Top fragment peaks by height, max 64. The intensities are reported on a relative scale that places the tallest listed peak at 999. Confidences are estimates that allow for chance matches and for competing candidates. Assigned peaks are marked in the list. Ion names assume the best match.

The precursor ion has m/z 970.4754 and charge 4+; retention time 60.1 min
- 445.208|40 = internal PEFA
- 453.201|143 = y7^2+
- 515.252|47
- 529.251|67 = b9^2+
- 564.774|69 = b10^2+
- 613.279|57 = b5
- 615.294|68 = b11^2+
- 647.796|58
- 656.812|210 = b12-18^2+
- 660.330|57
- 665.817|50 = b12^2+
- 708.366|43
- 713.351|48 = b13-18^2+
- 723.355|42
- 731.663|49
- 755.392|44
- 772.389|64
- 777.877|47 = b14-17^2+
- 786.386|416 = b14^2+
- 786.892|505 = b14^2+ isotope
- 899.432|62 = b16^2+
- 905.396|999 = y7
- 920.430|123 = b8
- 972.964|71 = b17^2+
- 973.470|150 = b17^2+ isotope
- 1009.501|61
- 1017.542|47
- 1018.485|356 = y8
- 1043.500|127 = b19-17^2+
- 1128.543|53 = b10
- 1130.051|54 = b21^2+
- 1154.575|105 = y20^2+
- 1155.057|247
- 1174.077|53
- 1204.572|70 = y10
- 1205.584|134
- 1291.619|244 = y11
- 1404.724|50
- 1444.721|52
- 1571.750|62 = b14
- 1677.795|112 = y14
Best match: DVFHNHGIHATTIQPEFASVGSK[+114.0429]SSVLPC[+57.0215]ELAC[+57.0215]R, probability 90%
Calculated monoisotopic mass: 3877.8628 Da; Precursor error: +2.5 ppm; Backbone bonds with an ion: 15 of 33; Protein: Proton-coupled zinc antiporter SLC30A1 (Slc30a1, Q60738); Protein positions: 400-433

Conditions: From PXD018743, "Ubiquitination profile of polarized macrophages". The sample material stems from Mus musculus. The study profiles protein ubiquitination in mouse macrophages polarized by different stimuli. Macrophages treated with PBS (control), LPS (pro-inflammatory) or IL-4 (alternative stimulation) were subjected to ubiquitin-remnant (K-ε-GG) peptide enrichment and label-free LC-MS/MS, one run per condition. Recorded for this sample: material: macrophages; treatment: interleukin-4; extract: K-ε-GG ubiquitin remnant peptide enrichment. Digestion enzyme: trypsin. The spectra come from Q Exactive, and fragmentation was by HCD.